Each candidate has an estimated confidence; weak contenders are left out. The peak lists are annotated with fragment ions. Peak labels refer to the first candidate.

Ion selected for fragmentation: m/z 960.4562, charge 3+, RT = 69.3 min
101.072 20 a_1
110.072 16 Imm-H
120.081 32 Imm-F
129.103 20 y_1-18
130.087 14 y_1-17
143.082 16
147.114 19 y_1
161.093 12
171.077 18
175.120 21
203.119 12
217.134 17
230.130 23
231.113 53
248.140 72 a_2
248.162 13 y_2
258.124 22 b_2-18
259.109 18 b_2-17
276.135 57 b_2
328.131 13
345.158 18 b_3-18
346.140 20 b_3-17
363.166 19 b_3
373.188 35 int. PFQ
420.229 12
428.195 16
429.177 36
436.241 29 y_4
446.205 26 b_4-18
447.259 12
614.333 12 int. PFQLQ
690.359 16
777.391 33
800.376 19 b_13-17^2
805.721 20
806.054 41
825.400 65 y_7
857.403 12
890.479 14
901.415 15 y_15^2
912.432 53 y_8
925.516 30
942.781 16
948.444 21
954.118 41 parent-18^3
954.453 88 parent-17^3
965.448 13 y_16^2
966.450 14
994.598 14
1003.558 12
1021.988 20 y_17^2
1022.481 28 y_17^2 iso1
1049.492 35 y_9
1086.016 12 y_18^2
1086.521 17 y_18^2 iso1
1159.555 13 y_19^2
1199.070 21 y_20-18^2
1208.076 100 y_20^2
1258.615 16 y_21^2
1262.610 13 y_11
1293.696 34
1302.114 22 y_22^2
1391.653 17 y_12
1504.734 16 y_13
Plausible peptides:
  QFSTPFQLQC[Carbamidomethyl]HLENVHSPYESTTK selected as M+1, 90%
Explained intensity: 67%
Bond coverage: 17 of 23
Taxon: Homo sapiens
Measured neutral mass: 2878.347 Da (M+1 peak)
Stretches of unproven order: Q1-F2, C10-H11, N14-V15, P18-E20, S21-T22

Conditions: Sample origin: Homo sapiens. Recorded for this sample: material: bladder tissue; method: LC-MS/MS, Q Exactive HF. The digesting enzyme was trypsin. Fragmentation technique: HCD.